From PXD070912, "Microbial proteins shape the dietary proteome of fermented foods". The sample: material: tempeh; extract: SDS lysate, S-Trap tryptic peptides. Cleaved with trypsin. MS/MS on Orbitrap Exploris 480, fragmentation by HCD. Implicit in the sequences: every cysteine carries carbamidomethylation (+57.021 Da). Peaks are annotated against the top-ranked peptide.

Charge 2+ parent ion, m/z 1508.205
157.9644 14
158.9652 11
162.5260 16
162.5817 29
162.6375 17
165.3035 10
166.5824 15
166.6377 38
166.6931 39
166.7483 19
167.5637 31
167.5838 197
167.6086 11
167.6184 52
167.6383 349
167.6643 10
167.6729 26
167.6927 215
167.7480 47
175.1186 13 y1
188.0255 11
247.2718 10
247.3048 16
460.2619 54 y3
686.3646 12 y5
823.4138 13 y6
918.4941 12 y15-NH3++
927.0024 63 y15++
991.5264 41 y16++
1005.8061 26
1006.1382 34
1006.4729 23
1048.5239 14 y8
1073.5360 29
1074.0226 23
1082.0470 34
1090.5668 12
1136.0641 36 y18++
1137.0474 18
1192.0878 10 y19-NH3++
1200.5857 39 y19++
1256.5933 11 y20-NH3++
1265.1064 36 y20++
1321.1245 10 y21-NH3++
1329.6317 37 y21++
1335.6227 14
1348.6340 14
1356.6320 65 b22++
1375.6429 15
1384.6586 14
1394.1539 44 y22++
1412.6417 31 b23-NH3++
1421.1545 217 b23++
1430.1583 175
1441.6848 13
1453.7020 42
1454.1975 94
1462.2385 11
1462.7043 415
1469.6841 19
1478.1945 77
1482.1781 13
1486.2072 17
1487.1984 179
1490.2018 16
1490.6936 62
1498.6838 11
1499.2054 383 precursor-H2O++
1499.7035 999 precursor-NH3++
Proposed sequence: VEEEEECEEGQIPRPRPQHPERER (prob. 0.99)
Mods: only the fixed ones; Chemical formula: C123H195N41O46S; Monoisotopic mass: 3014.3901 Da; Share of listed intensity explained: 45%; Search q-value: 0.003; Observed mass: 3014.395 Da; Residues whose order the peaks leave open: V1-E2, C7-E8, G10-R16, P17-Q18, P20-E21